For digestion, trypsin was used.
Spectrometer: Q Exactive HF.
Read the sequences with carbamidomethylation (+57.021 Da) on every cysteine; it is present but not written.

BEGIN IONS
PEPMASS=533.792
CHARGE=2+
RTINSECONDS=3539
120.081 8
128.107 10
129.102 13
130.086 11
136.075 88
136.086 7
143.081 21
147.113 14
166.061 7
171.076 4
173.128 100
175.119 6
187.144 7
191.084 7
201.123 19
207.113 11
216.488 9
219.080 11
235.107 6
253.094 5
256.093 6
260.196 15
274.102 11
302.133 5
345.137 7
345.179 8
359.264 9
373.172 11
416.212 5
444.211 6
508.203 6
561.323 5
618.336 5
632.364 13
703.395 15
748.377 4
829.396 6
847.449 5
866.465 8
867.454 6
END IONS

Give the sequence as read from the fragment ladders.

The precursor m/z of 533.792 at charge 2+ translates to a neutral mass of 1065.569 Da.

y-ion ladder, read starting at the C-terminus, from H2O plus a proton (19.018):
y1 147.113: +128.095 = K
y2 260.196: +113.083 = L/I
y3 359.264: +99.068 = V
y5 561.323: +202.059 = tentatively A + M, or D + S, order unknown
y6 632.364: +71.041 = A
y7 703.395: +71.031 = A
y8 866.465: +163.070 = Y
Step from the last y ion to MH+: 200.11 = tentatively L/I + S, or T + V, order unknown

Together the steps give (200.11 Da)YAA(202.059 Da)VLK, with each open stretch written as its mass. Each L may be isoleucine.

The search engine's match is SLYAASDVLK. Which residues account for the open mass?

200.11: SL, 200.116 by calculation
202.059: SD, 202.059 by calculation
Calculated mass 1065.571 Da; observed 1065.569 Da.

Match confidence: 99%
Annotated peaks: 129.102 is y(1)-H2O; 130.086 is y(1)-NH3; 136.075 is Y immonium; 143.081 is AA internal; 147.113 is y(1); 173.128 is a(2); 201.123 is b(2); 207.113 is YA-CO internal; 235.107 is YA internal; 256.093 is ASD-H2O internal; 260.196 is y(2); 274.102 is ASD internal; 302.133 is SDV internal; 345.137 is AASD internal; 359.264 is y(3); 373.172 is ASDV internal; 561.323 is y(5); 632.364 is y(6); 703.395 is y(7); 866.465 is y(8)